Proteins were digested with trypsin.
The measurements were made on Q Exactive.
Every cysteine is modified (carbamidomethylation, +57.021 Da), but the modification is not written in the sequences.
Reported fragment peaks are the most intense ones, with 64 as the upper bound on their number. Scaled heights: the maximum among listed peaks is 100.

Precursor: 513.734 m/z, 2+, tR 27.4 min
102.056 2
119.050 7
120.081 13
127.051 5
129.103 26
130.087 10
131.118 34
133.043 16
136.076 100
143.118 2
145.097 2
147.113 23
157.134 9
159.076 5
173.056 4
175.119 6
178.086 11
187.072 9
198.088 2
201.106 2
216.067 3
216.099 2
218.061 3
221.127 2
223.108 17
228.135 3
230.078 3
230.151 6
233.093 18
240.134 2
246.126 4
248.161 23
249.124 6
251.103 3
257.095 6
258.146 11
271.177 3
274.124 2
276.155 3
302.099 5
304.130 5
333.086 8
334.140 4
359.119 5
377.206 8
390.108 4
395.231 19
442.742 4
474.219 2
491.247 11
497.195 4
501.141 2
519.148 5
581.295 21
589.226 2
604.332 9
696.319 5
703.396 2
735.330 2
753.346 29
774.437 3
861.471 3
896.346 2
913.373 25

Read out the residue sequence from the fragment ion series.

Neutral mass 1025.453 Da (precursor m/z 513.734, 2+).

y ladder, starting at 19.018 for water plus a proton, read from the C-terminus:
y1 147.113: +128.095 = K
y2 248.161: +101.048 = T
y3 395.231: +147.070 = F
y? 581.295: +186.064 = a gap, perhaps W, or A + D, or E + G
y? 696.319: +115.024 = D
y? 753.346: +57.027 = G
y? 913.373: +160.027 = C(+57.02)
Beyond the last y ion, up to the whole peptide (MH+): 113.09 = L/I

What the steps support is LCGD[186.064 Da]FTK; they leave the rest open. Leu and Ile weigh the same, so both are written L.

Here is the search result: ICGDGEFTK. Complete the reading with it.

- GE: calculated 186.064, observed 186.064
Peptide mass: 1025.449 Da (calculated).

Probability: 0.99
Peak labels: 147.113 = y1+, 248.161 = y2+, 395.231 = y3+, 581.295 = y5+, 696.319 = y6+, 753.346 = y7+, 913.373 = y8+, 274.124 = b2+, 129.103 = y1-H2O+, 130.087 = y1-NH3+, 230.151 = y2-H2O+, 735.330 = y7-H2O+, 896.346 = y8-NH3+, 246.126 = a2+, 230.078 = int(GDG), 302.099 = int(DGE), 333.086 = int(CGD), 334.140 = int(GEF), 359.119 = int(GDGE), 390.108 = int(CGDG), 102.056 = imm(E), 120.081 = imm(F), 133.043 = imm(C(cam))
Looks chimeric with: YSAVINTEK, 2+, precursor 512.77. Ions: 251.103 = b2+, 276.155 = y2+, 377.206 = y3+, 491.247 = y4+, 604.332 = y5+, 774.437 = y7+, 861.471 = y8+